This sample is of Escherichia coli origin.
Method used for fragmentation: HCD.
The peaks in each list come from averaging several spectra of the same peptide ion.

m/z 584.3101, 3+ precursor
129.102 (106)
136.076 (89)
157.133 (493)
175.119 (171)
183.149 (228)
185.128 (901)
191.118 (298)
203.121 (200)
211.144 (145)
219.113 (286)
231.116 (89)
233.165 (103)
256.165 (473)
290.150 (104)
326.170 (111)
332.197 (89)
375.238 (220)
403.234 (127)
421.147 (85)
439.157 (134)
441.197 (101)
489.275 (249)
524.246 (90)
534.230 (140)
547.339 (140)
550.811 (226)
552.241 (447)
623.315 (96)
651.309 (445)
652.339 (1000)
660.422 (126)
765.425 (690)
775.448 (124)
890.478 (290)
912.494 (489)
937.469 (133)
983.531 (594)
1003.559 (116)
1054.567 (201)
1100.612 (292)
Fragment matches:
| m/z | ion |
|---|---|
| 547.339 | y4 |
| 660.422 | y5 |
| 775.448 | y6 |
| 890.478 | y7 |
| 1003.559 | y8 |
| 1100.612 | y9 |
| 550.811 | y9 2+ |
| 439.157 | b4 |
| 552.241 | b5 |
| 651.309 | b6 |
| 129.102 | y1-H2O |
| 421.147 | b4-H2O |
| 534.230 | b5-H2O |
| 524.246 | a5 |
| 623.315 | a6 |
| 326.170 | PLD internal |
| 441.197 | PLDD internal |
Leading candidate: HN(+0.98)GEIVPLDDIMLRK [confident]
Mods: deamidation on N2 | Theoretical neutral mass: 1749.9084 Da | Bonds covered: 8 of 14 | Protein: Magnesium-transporting ATPase, P-type 1 (mgtA, P0ABB8) | Location: 483-497